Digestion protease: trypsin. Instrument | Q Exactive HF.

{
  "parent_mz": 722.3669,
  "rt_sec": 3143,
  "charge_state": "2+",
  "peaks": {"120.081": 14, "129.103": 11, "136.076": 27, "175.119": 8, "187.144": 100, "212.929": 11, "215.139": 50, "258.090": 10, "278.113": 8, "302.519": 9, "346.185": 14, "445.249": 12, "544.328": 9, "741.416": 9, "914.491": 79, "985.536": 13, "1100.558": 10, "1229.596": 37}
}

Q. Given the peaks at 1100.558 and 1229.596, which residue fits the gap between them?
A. Gap of 129.038 observed, consistent with residue mass 129.043 for glutamate (E).

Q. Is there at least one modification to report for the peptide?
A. Yes. Reportable: carbamidomethylation on C7.

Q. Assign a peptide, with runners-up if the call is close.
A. TLEDAPC(cam)IVVGNR
ID confidence: 0.99
Alternative assignments: none

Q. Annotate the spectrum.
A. 175.119 is y1, 187.144 is a2, 215.139 is b2, 258.090 is int(PC(cam)), 346.185 is y3, 445.249 is y4, 544.328 is y5, 914.491 is y8, 985.536 is y9, 1100.558 is y10, 1229.596 is y11

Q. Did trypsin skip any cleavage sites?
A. No.

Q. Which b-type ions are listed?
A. b2.

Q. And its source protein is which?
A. Probable replication restart protein PriA (priA, A0AAJ6AQR5, Microbacterium maritypicum), residues 235 to 247.